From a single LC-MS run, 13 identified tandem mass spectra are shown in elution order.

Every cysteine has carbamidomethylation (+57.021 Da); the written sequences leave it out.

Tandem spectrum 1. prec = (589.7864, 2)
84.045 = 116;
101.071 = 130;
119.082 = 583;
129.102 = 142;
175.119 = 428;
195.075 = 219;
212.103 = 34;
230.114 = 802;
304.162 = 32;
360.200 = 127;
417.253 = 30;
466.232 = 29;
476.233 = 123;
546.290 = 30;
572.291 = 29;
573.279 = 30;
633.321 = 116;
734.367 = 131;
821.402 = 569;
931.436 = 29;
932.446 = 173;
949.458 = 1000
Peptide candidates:
  TQQSTSEIER, 99%
Protein match: Methyl-accepting chemotaxis transducer (PP_0317, Q88R17)
Interpreted peaks: 84.05 immonium E-H2O, 101.07 immonium Q, 175.12 y1, 212.10 b2-H2O, 230.11 b2, 304.16 y2, 466.23 y8-H2O²⁺, 546.29 y4, 633.32 y5, 734.37 y6, 821.40 y7, 949.46 y8

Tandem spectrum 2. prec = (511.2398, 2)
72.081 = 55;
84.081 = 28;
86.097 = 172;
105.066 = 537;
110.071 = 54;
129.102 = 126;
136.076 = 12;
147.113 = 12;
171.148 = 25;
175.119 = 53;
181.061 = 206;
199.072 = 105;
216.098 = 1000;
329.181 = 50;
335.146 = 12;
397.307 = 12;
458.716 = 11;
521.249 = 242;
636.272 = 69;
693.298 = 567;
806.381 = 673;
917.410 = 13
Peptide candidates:
  SQLGDSVCR, 99%
Protein match: Quorum-sensing-regulated virulence factor (PP_1633, Q88ME0)
Interpreted peaks: 72.08 immonium V, 86.10 immonium L/I, 175.12 y1, 199.07 b2-NH3, 216.10 b2, 329.18 b3, 335.15 y2, 458.72 y8-H2O²⁺, 521.25 y4, 636.27 y5, 693.30 y6, 806.38 y7, 917.41 y8-NH3

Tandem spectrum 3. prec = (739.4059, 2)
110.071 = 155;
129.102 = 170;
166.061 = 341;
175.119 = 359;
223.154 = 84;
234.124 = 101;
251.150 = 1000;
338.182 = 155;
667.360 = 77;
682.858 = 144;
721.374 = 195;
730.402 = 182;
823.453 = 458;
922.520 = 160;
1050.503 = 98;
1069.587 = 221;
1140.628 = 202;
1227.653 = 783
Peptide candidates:
  IHSAFVGVAGNHIR, 99%
Protein match: Cell division protein FtsA (ftsA, Q88N72)
Interpreted peaks: 110.07 immonium H, 175.12 y1, 223.15 a2, 251.15 b2, 338.18 b3, 667.36 y6, 682.86 y13²⁺, 730.40 prec-H2O²⁺, 823.45 y8, 922.52 y9, 1069.59 y10, 1140.63 y11, 1227.65 y12

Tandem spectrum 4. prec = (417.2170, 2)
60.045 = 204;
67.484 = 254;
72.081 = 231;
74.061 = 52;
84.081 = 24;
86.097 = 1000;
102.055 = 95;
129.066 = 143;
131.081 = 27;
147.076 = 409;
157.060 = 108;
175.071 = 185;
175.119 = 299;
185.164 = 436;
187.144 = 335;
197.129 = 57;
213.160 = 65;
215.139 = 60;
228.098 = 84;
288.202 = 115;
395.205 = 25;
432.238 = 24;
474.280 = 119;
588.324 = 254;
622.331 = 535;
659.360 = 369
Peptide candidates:
  SSANWLR, 99%
Protein match: Ribosomal RNA large subunit methyltransferase E (rlmE, Q88DV0)
Interpreted peaks: 60.05 a1, 86.10 immonium L/I, 147.08 a2, 157.06 b2-H2O, 175.07 b2, 175.12 y1, 228.10 b3-H2O, 288.20 y2, 474.28 y3, 588.32 y4, 659.36 y5

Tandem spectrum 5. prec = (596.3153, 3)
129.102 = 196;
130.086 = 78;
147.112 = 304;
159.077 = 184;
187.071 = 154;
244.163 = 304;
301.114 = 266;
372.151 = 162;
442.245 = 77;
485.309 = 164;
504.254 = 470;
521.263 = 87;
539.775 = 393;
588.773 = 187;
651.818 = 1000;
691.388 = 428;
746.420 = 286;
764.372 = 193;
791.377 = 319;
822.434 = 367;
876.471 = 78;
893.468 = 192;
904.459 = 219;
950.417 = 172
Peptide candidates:
  RGTYQANLHFNPQIK, 90%
Protein match: Nucleoside-specific outer membrane channel protein Tsx (PP_4293, Q88F07)
Interpreted peaks: 129.10 y1-H2O, 130.09 y1-NH3, 147.11 y1, 159.08 internal GT, 442.25 y7²⁺, 485.31 y4, 521.26 b9²⁺, 651.82 b11²⁺, 746.42 y6, 764.37 b13²⁺, 791.38 b7, 876.47 a8, 904.46 b8

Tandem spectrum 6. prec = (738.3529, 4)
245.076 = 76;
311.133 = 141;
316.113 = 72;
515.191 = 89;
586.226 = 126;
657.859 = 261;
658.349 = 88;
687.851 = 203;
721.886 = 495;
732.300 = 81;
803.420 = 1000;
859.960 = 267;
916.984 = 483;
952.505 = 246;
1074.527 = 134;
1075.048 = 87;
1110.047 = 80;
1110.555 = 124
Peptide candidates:
  QGSMQAEADEANLYQAENRGELKGNVK, 90%
Protein match: LPS-assembly protein LptD (lptD, A5VXJ8)
Interpreted peaks: 245.08 internal DE, 316.11 internal EAD, 515.19 b5-NH3, 586.23 b6-NH3, 657.86 y12²⁺, 721.89 y13²⁺, 732.30 b7, 803.42 y14²⁺, 859.96 y15²⁺, 916.98 y16²⁺, 952.51 y17²⁺, 1074.53 y19²⁺, 1110.05 y20²⁺, 1110.56 y20²⁺ 13C

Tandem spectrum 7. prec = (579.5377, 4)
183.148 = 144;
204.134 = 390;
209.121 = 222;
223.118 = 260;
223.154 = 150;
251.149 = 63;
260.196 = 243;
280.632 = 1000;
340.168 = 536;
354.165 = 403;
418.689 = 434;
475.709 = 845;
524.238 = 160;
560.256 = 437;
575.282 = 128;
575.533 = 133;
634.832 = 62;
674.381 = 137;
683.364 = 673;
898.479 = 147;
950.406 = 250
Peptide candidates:
  HIGHDFENPLAWSHNKVEGK, 99%
Protein match: Chaperone protein HtpG (htpG, Q88FB9)
Interpreted peaks: 204.13 y2, 223.12 b4²⁺, 223.15 a2, 251.15 b2, 280.63 b5²⁺, 354.17 b6²⁺, 418.69 b7²⁺, 475.71 b8²⁺, 524.24 b9²⁺, 560.26 b5, 575.28 prec-NH3⁴⁺, 575.53 prec-NH3⁴⁺ 13C, 634.83 y11²⁺, 674.38 y6, 683.36 y12²⁺, 898.48 y8, 950.41 b8

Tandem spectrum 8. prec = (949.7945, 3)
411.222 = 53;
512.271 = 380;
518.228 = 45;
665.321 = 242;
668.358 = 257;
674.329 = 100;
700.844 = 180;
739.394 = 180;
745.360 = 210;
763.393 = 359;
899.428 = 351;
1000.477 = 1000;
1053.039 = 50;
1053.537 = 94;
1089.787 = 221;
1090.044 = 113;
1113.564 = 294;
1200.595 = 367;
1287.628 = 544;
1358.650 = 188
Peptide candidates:
  ADYSVKVPDGLDSAAASSITCAGVTTYK, 90%
Protein match: alcohol dehydrogenase (adhP, Q88G86)
Interpreted peaks: 411.22 y3, 512.27 y4, 518.23 b5-H2O, 665.32 b13-H2O²⁺, 668.36 y6, 674.33 b13²⁺, 700.84 b14-H2O²⁺, 739.39 y7, 745.36 b15²⁺, 763.39 b7, 899.43 y8, 1000.48 y9, 1113.56 y10, 1200.60 y11, 1287.63 y12, 1358.65 y13

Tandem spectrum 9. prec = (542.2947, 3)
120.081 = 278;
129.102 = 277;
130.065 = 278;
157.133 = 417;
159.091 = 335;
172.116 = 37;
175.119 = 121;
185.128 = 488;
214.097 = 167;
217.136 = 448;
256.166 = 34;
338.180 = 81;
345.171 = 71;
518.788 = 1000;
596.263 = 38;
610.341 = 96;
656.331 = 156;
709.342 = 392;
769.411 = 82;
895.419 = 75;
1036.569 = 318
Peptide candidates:
  LAAAFDPGLLHCLAR, 90%
Protein match: tRNA 5-methylaminomethyl-2-thiouridine biosynthesis bifunctional protein MnmC (mnmC, Q88M24)
Interpreted peaks: 120.08 immonium F, 157.13 a2, 175.12 y1, 185.13 b2, 256.17 b3, 518.79 y9²⁺, 656.33 y5, 769.41 y6, 1036.57 y9

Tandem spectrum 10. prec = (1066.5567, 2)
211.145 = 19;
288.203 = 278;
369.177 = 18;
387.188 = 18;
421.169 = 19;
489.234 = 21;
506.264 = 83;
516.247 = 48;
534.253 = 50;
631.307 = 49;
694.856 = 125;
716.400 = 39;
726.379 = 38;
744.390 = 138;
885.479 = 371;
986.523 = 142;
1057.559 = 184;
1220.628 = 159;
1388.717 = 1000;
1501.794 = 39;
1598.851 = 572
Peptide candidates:
  LGSEFPLPAYATPGSAGLDLR, 90%
Protein match: Deoxyuridine 5'-triphosphate nucleotidohydrolase (dut, Q88C95)
Interpreted peaks: 211.15 internal PL, 288.20 y2, 369.18 b4-H2O, 387.19 b4, 421.17 internal GSEF, 506.26 a5, 516.25 b5-H2O, 534.25 b5, 631.31 b6, 694.86 y14²⁺, 716.40 a7, 726.38 b7-H2O, 744.39 b7, 885.48 y9, 986.52 y10, 1057.56 y11, 1220.63 y12, 1388.72 y14, 1501.79 y15, 1598.85 y16

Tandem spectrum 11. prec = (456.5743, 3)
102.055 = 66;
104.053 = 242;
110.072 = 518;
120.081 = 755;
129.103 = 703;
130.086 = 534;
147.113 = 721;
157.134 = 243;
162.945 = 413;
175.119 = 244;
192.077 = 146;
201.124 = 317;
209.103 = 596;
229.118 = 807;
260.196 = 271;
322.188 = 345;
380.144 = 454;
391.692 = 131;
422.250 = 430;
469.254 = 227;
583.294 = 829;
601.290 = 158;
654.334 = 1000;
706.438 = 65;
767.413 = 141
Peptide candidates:
  SGQSVAALANFFR, 99%
Protein match: Peptidyl-tRNA hydrolase (pth, Q88PX8)
Interpreted peaks: 120.08 immonium F, 175.12 y1, 322.19 y2, 469.25 y3, 583.29 y4, 601.29 b7, 654.33 y5, 767.41 y6

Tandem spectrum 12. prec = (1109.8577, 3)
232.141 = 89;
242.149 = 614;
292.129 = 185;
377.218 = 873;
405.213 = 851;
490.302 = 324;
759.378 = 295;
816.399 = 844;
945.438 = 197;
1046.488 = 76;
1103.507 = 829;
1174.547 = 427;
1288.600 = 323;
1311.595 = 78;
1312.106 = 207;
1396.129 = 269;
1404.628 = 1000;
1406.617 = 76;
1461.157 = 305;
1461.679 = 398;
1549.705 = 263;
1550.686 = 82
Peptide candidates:
  LGAYVGEGTTVM(+15.99)HEGFINFNAGTEGPGMIEGR, 90%
Protein match: 2,3,4,5-tetrahydropyridine-2,6-dicarboxylate N-succinyltransferase (dapD, A0A1G6ESM8)
Interpreted peaks: 232.14 y2, 242.15 b3, 292.13 internal GAY, 377.22 a4, 405.21 b4, 759.38 y7, 816.40 y8, 945.44 y9, 1046.49 y10, 1103.51 y11, 1174.55 y12, 1288.60 y13, 1461.68 b14, 1549.71 y15

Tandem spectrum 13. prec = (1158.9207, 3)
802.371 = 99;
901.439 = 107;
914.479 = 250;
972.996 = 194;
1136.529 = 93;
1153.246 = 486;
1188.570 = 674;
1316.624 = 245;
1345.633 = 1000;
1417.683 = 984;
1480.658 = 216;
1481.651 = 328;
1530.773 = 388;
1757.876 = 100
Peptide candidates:
  LMRDEGLVTSNEPFKNLLTQGMVVAETYYR, 90%
Protein match: Leucine--tRNA ligase (leuS, Q88DN1)
Interpreted peaks: 802.37 y6, 901.44 y7, 914.48 b8, 973.00 b17²⁺, 1153.25 prec-NH3³⁺, 1188.57 y10, 1316.62 y11, 1345.63 b12, 1417.68 y12, 1530.77 y13, 1757.88 y15

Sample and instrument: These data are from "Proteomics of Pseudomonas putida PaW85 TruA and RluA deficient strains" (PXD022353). The sample originates from Pseudomonas putida KT2440. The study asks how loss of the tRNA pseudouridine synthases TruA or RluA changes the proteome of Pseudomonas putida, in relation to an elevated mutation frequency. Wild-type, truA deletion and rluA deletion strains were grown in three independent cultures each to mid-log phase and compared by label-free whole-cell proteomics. The enzyme used for digestion was trypsin. Instrument of acquisition: LTQ Orbitrap XL.